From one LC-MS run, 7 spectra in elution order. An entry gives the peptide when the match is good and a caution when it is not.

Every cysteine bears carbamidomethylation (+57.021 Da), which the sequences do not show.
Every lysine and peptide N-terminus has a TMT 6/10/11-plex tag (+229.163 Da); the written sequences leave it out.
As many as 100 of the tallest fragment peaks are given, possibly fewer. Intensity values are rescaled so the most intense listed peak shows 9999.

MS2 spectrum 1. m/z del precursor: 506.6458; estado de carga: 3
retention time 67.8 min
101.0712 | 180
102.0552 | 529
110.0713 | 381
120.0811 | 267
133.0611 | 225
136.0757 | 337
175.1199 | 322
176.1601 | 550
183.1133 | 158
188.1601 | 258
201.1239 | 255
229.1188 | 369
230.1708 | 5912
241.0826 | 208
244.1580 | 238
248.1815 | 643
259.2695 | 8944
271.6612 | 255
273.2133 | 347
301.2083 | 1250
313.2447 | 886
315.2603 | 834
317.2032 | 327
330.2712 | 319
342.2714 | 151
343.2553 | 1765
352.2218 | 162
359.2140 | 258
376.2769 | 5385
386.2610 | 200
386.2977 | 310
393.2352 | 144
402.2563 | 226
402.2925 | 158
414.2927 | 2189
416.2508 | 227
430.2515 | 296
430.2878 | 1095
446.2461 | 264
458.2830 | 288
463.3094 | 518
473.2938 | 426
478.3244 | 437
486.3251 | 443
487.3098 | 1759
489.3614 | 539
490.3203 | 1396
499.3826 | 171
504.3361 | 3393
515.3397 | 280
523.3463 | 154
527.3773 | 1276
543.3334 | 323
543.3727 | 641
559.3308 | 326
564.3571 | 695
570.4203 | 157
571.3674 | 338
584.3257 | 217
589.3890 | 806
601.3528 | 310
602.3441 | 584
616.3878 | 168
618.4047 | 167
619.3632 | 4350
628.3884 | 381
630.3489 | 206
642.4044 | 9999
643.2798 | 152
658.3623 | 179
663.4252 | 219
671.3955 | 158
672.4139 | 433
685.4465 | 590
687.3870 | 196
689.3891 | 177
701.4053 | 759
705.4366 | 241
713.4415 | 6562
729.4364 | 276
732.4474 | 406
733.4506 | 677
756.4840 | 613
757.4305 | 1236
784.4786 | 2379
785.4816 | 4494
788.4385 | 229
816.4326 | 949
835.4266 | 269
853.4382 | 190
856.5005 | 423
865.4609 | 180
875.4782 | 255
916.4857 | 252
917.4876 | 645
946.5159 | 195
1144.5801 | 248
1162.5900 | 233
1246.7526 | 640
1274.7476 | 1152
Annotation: 376.2769 = y1 +K, 504.3361 = y2 +Q, 619.3632 = y3 +D, 732.4474 = y4 +I, 301.2083 = b1 +A, 414.2927 = b2 +L, 527.3773 = b3 +L, 642.4044 = b4 +D, 713.4415 = b5 +A, 784.4786 = b6 +A, 486.3251 = y2-H2O, 487.3098 = y2-NH3, 244.1580 = y2-NH3(2+), 601.3528 = y3-H2O, 785.4816 = y5-H2O, 273.2133 = a1, 386.2977 = a2, 499.3826 = a3, 685.4465 = a5, 756.4840 = a6, 201.1239 = LD-CO internal, 229.1188 = LD internal, 101.0712 = Imm-Q, 230.1708 = tag ion, 733.4506 = y4 isotope
Best hit: ALLDAAIDQK as its M+2 isotope
ID confidence: 99%
Other contenders: none
Elemental formula: C62[13C]8H120N14[15N]2O20; Theoretical neutral mass: 1514.9074 Da; Species: Bacillus subtilis; Measured neutral mass: 1516.916 Da (M+2 peak)

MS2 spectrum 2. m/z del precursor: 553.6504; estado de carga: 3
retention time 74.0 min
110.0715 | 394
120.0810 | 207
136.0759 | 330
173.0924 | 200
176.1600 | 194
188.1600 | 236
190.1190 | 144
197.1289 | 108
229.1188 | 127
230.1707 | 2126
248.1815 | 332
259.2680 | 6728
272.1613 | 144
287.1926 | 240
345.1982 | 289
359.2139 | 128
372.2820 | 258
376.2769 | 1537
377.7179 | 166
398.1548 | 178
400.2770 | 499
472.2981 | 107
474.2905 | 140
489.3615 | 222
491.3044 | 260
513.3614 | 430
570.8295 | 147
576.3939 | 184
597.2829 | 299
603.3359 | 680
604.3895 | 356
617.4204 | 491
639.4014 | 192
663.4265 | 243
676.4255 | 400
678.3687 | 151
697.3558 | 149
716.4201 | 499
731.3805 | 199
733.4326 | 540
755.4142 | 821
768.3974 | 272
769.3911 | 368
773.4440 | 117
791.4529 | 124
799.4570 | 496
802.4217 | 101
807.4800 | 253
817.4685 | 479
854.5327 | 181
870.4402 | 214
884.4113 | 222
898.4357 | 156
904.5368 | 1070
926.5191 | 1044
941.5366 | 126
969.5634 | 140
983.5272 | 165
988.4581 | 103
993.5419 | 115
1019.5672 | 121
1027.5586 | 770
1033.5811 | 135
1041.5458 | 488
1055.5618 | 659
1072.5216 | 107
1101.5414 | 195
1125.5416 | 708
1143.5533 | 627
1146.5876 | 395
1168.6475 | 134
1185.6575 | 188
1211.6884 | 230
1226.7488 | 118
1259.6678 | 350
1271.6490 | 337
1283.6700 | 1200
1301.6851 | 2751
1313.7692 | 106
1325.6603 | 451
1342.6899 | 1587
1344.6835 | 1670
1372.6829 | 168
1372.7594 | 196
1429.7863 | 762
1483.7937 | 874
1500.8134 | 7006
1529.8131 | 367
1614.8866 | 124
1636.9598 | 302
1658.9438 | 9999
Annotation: 376.2769 = y1 +K, 491.3044 = y2 +D, 604.3895 = y3 +I, 755.4142 = y4 +E(+21.98), 870.4402 = y5 +D, 983.5272 = y6 +I, 1146.5876 = y7 +Y, 1259.6678 = y8 +I, 1372.7594 = y9 +I, 287.1926 = b1 +G, 400.2770 = b2 +I, 513.3614 = b3 +I, 676.4255 = b4 +Y, 904.5368 = b6 +ID, 1055.5618 = b7 +E(+21.98), 1168.6475 = b8 +I, 1283.6700 = b9 +D, 678.3687 = y9-NH3(2+), 372.2820 = a2, 1658.9438 = prec, 136.0759 = Imm-Y, 230.1707 = tag ion
Best hit: GIIYIDEIDK + a sodium ion in place of a proton (+21.982 Da) (site open)
ID confidence: 90%
Other contenders: none
Species: Bacillus subtilis; Measured neutral mass: 1657.929 Da

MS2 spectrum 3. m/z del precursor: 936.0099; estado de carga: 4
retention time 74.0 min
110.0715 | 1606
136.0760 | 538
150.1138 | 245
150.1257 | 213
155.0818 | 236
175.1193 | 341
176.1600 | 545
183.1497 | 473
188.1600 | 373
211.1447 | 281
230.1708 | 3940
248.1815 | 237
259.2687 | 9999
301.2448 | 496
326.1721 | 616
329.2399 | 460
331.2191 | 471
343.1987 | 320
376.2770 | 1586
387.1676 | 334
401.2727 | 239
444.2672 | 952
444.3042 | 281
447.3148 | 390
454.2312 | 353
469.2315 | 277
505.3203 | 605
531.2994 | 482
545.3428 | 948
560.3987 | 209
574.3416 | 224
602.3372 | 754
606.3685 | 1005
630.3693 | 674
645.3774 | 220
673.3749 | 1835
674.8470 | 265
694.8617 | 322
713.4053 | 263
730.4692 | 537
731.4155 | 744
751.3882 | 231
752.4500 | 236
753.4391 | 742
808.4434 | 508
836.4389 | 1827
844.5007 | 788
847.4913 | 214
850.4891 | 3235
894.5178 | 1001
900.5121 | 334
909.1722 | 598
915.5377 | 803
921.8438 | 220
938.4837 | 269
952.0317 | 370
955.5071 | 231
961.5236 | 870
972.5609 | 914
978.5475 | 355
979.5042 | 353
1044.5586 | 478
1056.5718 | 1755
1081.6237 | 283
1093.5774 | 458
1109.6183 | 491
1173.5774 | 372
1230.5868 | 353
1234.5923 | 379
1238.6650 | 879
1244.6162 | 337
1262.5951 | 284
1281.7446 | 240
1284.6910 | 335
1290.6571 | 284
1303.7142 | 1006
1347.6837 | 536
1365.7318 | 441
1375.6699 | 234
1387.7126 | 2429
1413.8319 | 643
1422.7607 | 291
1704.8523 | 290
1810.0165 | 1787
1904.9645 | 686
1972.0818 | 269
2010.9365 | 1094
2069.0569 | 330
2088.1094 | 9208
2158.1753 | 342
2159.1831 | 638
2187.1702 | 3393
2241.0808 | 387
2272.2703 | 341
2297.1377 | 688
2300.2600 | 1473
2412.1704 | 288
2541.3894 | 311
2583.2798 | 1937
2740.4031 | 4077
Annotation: 376.2770 = y1 +K, 505.3203 = y2 +E, 606.3685 = y3 +T, 753.4391 = y4 +F, 850.4891 = y5 +P, 978.5475 = y6 +Q, 1093.5774 = y7 +D, 1303.7142 = y9 +PL, 331.2191 = b1 +T, 444.3042 = b2 +L, 630.3693 = b4 +GE, 731.4155 = b5 +T, 844.5007 = b6 +I, 915.5377 = b7 +A, 972.5609 = b8 +G, 1109.6183 = b9 +H, 1238.6650 = b10 +E, 1810.0165 = b13 +VKD, 2088.1094 = b15 +YD, 1044.5586 = b15(2+), 2187.1702 = b16 +V, 2300.2600 = b17 +I, 961.5236 = y6-NH3, 1422.7607 = y10-H2O, 713.4053 = b5-H2O, 1081.6237 = a9, 2159.1831 = a16, 2272.2703 = a17, 326.1721 = PLD internal, 343.1987 = TIAG internal, 454.2312 = PLDQ internal, 751.3882 = KDYD internal, 110.0715 = Imm-H, 136.0760 = Imm-Y, 230.1708 = tag ion
Best hit: TLGETIAGHEVKDYDVIHPLDQPFTEK as its M+1 isotope
ID confidence: 99%
Other contenders: none
Elemental formula: C161[13C]12H270N37[15N]3O51; Theoretical neutral mass: 3739.0077 Da; Species: Bacillus subtilis; Measured neutral mass: 3740.010 Da (M+1 peak)

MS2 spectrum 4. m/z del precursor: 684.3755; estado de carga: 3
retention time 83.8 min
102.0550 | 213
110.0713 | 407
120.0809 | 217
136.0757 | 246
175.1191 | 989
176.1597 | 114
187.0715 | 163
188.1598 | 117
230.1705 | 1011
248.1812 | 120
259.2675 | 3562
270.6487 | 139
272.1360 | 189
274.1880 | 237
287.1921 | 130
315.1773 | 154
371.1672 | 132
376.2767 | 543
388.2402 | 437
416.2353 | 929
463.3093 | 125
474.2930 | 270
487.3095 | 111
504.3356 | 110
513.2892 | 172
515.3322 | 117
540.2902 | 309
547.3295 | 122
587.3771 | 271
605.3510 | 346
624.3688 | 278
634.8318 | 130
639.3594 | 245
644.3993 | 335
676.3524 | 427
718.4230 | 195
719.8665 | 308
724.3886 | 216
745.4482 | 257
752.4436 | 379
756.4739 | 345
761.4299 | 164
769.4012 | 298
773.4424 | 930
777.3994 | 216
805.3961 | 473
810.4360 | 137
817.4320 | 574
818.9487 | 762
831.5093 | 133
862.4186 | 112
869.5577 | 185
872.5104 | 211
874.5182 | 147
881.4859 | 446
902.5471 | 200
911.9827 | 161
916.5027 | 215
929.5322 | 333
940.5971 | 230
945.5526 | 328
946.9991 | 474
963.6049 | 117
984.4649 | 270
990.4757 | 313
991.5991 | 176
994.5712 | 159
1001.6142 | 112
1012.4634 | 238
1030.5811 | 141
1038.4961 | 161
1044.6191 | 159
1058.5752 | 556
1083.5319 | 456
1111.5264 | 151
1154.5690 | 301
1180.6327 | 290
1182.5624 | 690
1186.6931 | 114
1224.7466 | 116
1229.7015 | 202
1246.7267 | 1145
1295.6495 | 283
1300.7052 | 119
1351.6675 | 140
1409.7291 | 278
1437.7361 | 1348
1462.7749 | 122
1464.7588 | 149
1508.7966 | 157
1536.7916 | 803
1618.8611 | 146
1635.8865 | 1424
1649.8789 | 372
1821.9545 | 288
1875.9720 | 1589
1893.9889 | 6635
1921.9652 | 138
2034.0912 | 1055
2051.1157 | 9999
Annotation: no ion series assigned
Best hit: not identified
Measured neutral mass: 2050.105 Da

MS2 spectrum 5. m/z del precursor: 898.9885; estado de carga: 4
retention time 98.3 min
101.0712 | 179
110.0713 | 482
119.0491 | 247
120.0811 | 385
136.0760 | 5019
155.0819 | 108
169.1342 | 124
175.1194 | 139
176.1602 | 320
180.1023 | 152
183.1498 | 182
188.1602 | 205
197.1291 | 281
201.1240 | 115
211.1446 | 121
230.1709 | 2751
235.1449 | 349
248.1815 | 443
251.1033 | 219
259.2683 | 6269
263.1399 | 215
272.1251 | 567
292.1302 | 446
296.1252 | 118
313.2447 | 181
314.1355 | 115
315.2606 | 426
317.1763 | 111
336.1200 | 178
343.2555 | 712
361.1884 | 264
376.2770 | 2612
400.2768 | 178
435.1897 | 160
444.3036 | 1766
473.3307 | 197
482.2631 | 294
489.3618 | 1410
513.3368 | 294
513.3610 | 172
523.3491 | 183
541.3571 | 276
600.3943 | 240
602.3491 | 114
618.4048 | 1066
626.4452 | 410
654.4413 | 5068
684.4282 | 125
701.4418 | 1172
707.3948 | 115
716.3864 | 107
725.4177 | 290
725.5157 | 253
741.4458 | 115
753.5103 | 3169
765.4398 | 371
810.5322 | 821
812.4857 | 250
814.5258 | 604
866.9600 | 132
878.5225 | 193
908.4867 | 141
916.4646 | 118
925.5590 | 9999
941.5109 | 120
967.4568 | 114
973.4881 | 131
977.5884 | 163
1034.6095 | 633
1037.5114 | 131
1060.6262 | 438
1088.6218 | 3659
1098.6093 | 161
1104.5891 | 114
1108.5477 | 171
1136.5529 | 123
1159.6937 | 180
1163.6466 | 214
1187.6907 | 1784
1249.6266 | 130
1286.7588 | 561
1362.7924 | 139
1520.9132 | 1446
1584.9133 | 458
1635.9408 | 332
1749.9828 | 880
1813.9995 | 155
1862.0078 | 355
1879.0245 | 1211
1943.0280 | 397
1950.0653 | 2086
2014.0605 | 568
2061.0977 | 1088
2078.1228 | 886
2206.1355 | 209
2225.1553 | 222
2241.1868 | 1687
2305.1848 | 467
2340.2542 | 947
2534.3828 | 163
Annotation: 376.2770 = y1 +K, 489.3618 = y2 +I, 618.4048 = y3 +E, 765.4398 = y4 +M(+15.99), 878.5225 = y5 +L, 1098.6093 = y7 +GY, 1584.9133 = y9 +KE, 1813.9995 = y11 +ND, 1943.0280 = y12 +E, 2014.0605 = y13 +A, 2305.1848 = y15 +YQ, 343.2555 = b1 +I, 444.3036 = b2 +T, 541.3571 = b3 +P, 654.4413 = b4 +L, 753.5103 = b5 +V, 810.5322 = b6 +G, 925.5590 = b7 +D, 1088.6218 = b8 +Y, 1187.6907 = b9 +V, 1286.7588 = b10 +V, 600.3943 = y3-H2O, 701.4418 = y4-CH4SO, 814.5258 = y5-CH4SO, 977.5884 = y6-CH4SO, 1034.6095 = y7-CH4SO, 1520.9132 = y9-CH4SO, 1635.9408 = y10-CH4SO, 1749.9828 = y11-CH4SO, 1879.0245 = y12-CH4SO, 1950.0653 = y13-CH4SO, 2078.1228 = y14-CH4SO, 2241.1868 = y15-CH4SO, 2340.2542 = y16-CH4SO, 523.3491 = b3-H2O, 315.2606 = a1, 513.3610 = a3, 626.4452 = a4, 725.5157 = a5, 1060.6262 = a8, 1159.6937 = a9, 183.1498 = PL-CO internal, 211.1446 = PL internal, 235.1449 = YV-CO internal, 263.1399 = YV internal, 272.1251 = VGD internal, 292.1302 = YQ internal, 336.1200 = GDY internal, 435.1897 = VGDY internal, 482.2631 = PLVGD internal, 707.3948 = KEGY internal, 101.0712 = Imm-Q, 136.0760 = Imm-Y, 230.1709 = tag ion
Best hit: ITPLVGDYVVYQAENDKEGYLM(+15.99)EIK as its M+2 isotope
ID confidence: 99%
Other contenders: none
Elemental formula: C155[13C]12H263N32[15N]3O49S; Theoretical neutral mass: 3589.9198 Da; Species: Bacillus subtilis; Measured neutral mass: 3591.925 Da (M+2 peak)

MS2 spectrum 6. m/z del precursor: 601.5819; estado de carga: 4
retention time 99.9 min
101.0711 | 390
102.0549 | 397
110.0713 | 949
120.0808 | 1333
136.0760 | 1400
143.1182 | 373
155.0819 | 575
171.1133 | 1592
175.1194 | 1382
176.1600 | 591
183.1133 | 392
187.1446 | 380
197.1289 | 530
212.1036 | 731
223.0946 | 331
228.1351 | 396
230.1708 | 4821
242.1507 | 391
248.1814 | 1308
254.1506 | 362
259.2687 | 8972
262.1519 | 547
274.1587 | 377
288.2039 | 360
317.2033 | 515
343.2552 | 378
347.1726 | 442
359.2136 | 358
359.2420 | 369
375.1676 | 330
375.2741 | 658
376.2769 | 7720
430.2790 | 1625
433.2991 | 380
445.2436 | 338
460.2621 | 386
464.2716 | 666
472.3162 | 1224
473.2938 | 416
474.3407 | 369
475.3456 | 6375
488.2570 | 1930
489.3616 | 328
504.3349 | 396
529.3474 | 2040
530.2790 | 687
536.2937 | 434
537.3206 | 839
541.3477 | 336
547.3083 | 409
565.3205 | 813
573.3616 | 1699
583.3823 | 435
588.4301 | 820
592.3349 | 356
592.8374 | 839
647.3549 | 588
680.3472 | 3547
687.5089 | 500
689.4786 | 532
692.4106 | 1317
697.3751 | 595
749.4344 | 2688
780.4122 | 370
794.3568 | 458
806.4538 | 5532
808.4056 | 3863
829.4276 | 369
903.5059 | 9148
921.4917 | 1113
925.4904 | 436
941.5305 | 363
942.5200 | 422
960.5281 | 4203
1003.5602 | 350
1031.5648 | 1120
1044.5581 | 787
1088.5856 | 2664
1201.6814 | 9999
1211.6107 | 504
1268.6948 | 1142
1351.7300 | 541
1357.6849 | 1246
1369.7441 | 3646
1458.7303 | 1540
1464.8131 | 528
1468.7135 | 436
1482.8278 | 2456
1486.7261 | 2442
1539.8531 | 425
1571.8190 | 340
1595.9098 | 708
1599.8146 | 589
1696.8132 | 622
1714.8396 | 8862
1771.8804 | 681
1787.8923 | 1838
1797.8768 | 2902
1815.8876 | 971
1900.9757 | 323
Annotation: 376.2769 = y1 +K, 475.3456 = y2 +V, 588.4301 = y3 +L, 689.4786 = y4 +T, 1268.6948 = y9, 1369.7441 = y10 +T, 1482.8278 = y11 +L, 1595.9098 = y12 +L, 317.2033 = b1 +S, 464.2716 = b2 +F, 565.3205 = b3 +T, 680.3472 = b4 +D, 808.4056 = b5 +Q, 921.4917 = b6 +L, 1357.6849 = b10, 1486.7261 = b11 +E, 1599.8146 = b12 +I, 1714.8396 = b13 +D, 1815.8876 = b14 +T, 1351.7300 = y10-H2O, 1464.8131 = y11-H2O, 547.3083 = b3-H2O, 1468.7135 = b11-H2O, 1797.8768 = b14-H2O, 537.3206 = a3, 780.4122 = a5, 1458.7303 = a11, 1571.8190 = a12, 1787.8923 = a14, 101.0711 = Imm-Q, 102.0549 = Imm-E, 120.0808 = Imm-F, 230.1708 = tag ion
Best hit: SFTDQLLTAEEIDTLVK, carrying a sodium ion in place of a proton (+21.982 Da) at an undetermined site
ID confidence: 90%
Other contenders: none
Species: Bacillus subtilis; Measured neutral mass: 2402.298 Da

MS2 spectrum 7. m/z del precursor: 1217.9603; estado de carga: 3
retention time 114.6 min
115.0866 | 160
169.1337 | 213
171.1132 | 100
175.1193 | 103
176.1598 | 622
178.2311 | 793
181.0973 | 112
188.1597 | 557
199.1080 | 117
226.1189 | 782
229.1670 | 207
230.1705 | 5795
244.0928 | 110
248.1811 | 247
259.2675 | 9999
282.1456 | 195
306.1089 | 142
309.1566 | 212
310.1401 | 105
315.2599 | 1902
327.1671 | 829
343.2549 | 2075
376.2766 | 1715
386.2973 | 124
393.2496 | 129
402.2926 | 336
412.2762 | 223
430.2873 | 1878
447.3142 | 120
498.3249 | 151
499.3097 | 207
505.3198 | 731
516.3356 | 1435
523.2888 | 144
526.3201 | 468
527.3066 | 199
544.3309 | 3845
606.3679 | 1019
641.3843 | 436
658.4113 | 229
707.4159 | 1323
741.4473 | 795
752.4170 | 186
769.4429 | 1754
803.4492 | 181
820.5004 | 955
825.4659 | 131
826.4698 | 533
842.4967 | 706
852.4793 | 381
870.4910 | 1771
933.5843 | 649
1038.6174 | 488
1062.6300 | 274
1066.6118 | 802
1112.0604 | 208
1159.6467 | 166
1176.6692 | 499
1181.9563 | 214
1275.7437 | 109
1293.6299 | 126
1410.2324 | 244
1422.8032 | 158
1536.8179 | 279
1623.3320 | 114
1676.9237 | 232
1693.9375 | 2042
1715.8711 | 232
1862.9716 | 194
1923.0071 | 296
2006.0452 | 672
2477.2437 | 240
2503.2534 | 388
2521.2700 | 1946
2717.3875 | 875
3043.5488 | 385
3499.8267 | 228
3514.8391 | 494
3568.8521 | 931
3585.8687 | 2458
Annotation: 376.2766 = y1 +K, 505.3198 = y2 +E, 606.3679 = y3 +T, 707.4159 = y4 +T, 820.5004 = y5 +L, 933.5843 = y6 +L, 1062.6300 = y7 +E, 1176.6692 = y8 +N, 1275.7437 = y9 +V, 1422.8032 = y10 +F, 1693.9375 = y12 +RD, 1923.0071 = y14 +ND, 343.2549 = b1 +I, 430.2873 = b2 +S, 544.3309 = b3 +N, 641.3843 = b4 +P, 769.4429 = b5 +Q, 870.4910 = b6 +T, 1066.6118 = b8 +PV, 1159.6467 = y8-NH3, 1676.9237 = y12-NH3, 2006.0452 = y15-CH4SO, 2521.2700 = y20-CH4SO, 2717.3875 = y22-CH4SO, 3043.5488 = y25-CH4SO, 412.2762 = b2-H2O, 526.3201 = b3-H2O, 527.3066 = b3-NH3, 752.4170 = b5-NH3, 852.4793 = b6-H2O, 315.2599 = a1, 402.2926 = a2, 516.3356 = a3, 741.4473 = a5, 842.4967 = a6, 1038.6174 = a8, 171.1132 = TP-CO internal, 181.0973 = TP-H2O internal, 199.1080 = TP internal, 226.1189 = PQ internal, 244.0928 = NE internal, 309.1566 = PQT-H2O internal, 327.1671 = PQT internal, 523.2888 = PQTPV internal, 230.1705 = tag ion
Best hit: ISNPQTPVPTTSEM(+15.99)NDRDFVNELLTTEK as its M+1 isotope
ID confidence: 95%
Other contenders: ISNPQTPVPTTSEM(+15.99)N(+0.98)DRDFVNELLTTEK 5%
A deamidated peptide is hard to tell from a heavier isotope of the unmodified one.
Elemental formula: C151[13C]8H258N38[15N]2O55S; Theoretical neutral mass: 3649.8551 Da; Species: Bacillus subtilis; Measured neutral mass: 3650.859 Da (M+1 peak)

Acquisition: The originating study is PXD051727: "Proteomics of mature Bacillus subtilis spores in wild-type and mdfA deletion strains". Sample species: Bacillus subtilis PY79. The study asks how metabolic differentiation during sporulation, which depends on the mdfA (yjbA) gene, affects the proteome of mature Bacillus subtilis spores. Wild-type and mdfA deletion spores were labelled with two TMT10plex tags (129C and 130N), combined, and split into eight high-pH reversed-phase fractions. Digestion of the proteins employed trypsin. The instrument was Orbitrap Fusion.